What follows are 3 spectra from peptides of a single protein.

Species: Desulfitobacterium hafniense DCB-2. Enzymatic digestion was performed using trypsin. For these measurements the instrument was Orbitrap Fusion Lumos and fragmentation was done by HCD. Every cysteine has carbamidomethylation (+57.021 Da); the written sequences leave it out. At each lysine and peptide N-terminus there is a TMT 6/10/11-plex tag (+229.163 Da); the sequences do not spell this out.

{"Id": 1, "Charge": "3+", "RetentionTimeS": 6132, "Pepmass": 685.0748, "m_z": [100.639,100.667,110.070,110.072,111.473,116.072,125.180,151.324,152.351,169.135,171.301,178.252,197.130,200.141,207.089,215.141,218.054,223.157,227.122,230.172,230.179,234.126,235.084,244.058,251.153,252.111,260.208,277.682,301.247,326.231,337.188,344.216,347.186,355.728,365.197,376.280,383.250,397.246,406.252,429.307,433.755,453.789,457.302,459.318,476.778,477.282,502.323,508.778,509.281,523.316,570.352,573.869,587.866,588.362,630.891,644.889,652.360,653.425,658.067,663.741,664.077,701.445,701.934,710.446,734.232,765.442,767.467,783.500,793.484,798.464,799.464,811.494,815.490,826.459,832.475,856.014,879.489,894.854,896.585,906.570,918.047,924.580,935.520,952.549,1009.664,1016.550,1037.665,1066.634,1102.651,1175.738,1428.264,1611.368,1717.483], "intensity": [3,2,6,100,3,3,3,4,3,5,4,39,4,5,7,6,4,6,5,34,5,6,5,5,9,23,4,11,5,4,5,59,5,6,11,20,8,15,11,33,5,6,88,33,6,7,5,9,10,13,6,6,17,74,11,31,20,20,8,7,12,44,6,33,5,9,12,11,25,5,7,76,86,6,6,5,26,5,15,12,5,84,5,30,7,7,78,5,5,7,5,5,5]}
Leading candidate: NIPVGTLLHNIEM[Oxidation]K
Estimated probability: 0.99
Peak labels:
immonium H 110.072
int. PV-CO 169.135
int. PV 197.130
int. TL 215.141
int. LH-CO 223.157
intact tag 230.172
int. LH 251.153
int. HN 252.111
b1+ 344.216
int. LHN 365.197
y1+ 376.280
a2+ 429.307
b2+ 457.302
y2-CH4SO+ 459.318
y6-CH4SO++ 476.778
y6-CH4SO++ iso1 477.282
y6++ 508.778
y6++ iso1 509.281
y2+ 523.316
b9++ 587.866
y3-CH4SO+ 588.362
b10++ 644.889
y3+ 652.360
b4+ 653.425
precursor-CH4SO+++ 663.741
precursor-CH4SO+++ iso1 664.077
y4-CH4SO+ 701.445
b5+ 710.446
y4+ 765.442
a6+ 783.500
b6-H2O+ 793.484
b6+ 811.494
y5-CH4SO+ 815.490
y5+ 879.489
a7+ 896.585
b7-H2O+ 906.570
b7+ 924.580
y6-CH4SO+ 952.549
a8+ 1009.664
y6+ 1016.550
b8+ 1037.665

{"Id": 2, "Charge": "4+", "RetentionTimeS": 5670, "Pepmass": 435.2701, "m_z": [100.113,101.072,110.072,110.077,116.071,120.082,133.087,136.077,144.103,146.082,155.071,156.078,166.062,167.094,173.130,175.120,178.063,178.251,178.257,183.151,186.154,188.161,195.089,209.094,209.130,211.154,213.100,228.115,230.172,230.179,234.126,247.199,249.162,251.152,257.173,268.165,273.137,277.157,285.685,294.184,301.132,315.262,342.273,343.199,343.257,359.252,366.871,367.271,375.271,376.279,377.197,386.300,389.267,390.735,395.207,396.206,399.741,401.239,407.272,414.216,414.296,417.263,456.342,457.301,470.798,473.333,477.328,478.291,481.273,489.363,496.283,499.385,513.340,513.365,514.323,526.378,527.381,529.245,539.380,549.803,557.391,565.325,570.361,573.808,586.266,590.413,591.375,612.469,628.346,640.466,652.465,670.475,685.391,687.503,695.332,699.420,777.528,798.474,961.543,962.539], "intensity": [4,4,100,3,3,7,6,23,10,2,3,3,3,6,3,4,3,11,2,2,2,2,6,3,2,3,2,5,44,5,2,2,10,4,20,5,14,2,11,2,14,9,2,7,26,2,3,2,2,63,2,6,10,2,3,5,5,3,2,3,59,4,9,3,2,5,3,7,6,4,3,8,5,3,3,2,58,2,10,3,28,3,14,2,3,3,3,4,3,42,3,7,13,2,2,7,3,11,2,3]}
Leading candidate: IALLHYLDGHK
Estimated probability: 0.99
Peak labels:
immonium H 110.072
immonium Y 136.077
int. GH-CO 167.094
int. GH 195.089
intact tag 230.172
int. YL-CO 249.162
int. LH 251.152
y2++ 257.173
int. HY-CO 273.137
int. YL 277.157
y3++ 285.685
int. HY 301.132
a1+ 315.262
y4++ 343.199
b1+ 343.257
y1-NH3+ 359.252
y7+++ 366.871
y1+ 376.279
a2+ 386.300
b5++ 389.267
y5-H2O++ 390.735
y5++ 399.741
int. LHY 414.216
b2+ 414.296
b6++ 470.798
y6++ 481.273
a3+ 499.385
y2+ 513.340
b3+ 527.381
int. HYLD 529.245
y7++ 549.803
y3+ 570.361
a4+ 612.469
b4+ 640.466
y4+ 685.391
b5+ 777.528
y5+ 798.474
y6+ 961.543

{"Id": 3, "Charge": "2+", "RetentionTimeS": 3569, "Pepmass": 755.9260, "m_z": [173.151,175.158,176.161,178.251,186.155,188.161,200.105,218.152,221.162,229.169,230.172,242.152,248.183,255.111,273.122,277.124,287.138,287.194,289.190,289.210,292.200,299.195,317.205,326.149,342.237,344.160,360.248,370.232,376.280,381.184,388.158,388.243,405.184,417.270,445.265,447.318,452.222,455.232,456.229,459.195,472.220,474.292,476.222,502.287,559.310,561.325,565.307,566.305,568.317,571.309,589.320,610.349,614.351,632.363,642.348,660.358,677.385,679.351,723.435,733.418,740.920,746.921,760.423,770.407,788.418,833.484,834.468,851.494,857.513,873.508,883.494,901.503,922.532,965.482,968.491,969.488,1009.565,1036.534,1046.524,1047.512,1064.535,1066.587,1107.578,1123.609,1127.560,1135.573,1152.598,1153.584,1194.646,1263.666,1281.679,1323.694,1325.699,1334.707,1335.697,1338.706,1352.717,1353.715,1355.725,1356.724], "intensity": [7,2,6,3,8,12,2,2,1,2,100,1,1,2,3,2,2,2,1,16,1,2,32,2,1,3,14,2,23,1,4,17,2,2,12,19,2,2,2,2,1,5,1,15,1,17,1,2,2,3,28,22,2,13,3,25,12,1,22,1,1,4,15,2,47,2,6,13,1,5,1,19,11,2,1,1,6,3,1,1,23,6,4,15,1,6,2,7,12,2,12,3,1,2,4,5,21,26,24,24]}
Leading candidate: SAGGSAQLM[Dioxidation]AK
Estimated probability: 0.90
Peak labels:
int. AQ 200.105
intact tag 230.172
int. QL 242.152
int. AGGS 273.122
int. LM[Dioxidation] 277.124
int. SAQ 287.138
a1+ 289.210
b1+ 317.205
int. GSAQ 344.160
a2+ 360.248
b2-H2O+ 370.232
y1+ 376.280
b2+ 388.243
int. QLM[Dioxidation] 405.184
a3+ 417.270
b3+ 445.265
y2+ 447.318
a4+ 474.292
int. AQLM[Dioxidation] 476.222
b4+ 502.287
a5+ 561.325
b5-H2O+ 571.309
b5+ 589.320
y3+ 610.349
a6+ 632.363
b6-H2O+ 642.348
b6+ 660.358
y4+ 723.435
precursor-H2O++ 746.921
a7+ 760.423
b7-H2O+ 770.407
b7+ 788.418
y5-NH3+ 834.468
y5+ 851.494
a8+ 873.508
b8-H2O+ 883.494
b8+ 901.503
y6+ 922.532
y7+ 1009.565
a9+ 1036.534
b9-H2O+ 1046.524
b9-NH3+ 1047.512
b9+ 1064.535
y8+ 1066.587
a10+ 1107.578
y9+ 1123.609
b10+ 1135.573
y10+ 1194.646

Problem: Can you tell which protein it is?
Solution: Large ribosomal subunit protein uL2 (rplB, B8G1W9).

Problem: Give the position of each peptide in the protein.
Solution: IALLHYLDGHK (91-101), NIPVGTLLHNIEMK (134-147), SAGGSAQLMAK (157-167).

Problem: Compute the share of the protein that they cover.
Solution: Of the 276 residues in the protein, the peptides cover 36, or 13%.